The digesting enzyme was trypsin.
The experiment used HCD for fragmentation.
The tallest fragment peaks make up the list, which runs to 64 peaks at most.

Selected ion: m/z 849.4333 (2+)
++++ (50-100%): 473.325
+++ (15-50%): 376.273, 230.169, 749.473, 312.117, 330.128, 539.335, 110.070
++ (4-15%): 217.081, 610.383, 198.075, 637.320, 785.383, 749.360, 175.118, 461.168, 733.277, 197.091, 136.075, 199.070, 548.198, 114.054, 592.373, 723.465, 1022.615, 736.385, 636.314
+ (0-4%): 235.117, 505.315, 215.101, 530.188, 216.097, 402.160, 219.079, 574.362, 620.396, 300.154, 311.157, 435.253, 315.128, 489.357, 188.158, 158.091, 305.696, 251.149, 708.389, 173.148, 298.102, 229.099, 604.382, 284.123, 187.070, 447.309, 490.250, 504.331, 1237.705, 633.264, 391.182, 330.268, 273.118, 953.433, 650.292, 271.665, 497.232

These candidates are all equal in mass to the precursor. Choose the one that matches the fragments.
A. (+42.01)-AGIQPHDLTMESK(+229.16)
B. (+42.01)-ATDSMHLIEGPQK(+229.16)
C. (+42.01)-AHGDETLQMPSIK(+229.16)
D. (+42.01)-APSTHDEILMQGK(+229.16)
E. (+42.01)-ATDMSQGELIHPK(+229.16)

E, i.e. (+42.01)-ATDMSQGELIHPK(+229.16). Tally of matched b and y ions: 2 for A, 6 for B, 3 for C, 2 for D and 12 for E.

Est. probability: 0.99
Explained peaks: 376.273 [y1] | 473.325 [y2] | 610.383 [y3] | 723.465 [y4] | 1022.615 [y7] | 1237.705 [y9] | 114.054 [b1] | 215.101 [b2] | 330.128 [b3] | 461.168 [b4] | 548.198 [b5] | 733.277 [b7] | 592.373 [y3-H2O] | 197.091 [b2-H2O] | 312.117 [b3-H2O] | 530.188 [b5-H2O] | 187.070 [internal GE] | 199.070 [internal TD-H2O] | 216.097 [internal SQ] | 217.081 [internal TD] | 219.079 [internal MS] | 235.117 [internal HP] | 251.149 [internal IH] | 273.118 [internal SQG] | 300.154 [internal GEL] | 315.128 [internal QGE] | 402.160 [internal SQGE] | 110.070 [imm. H] | 230.169 [tag ion]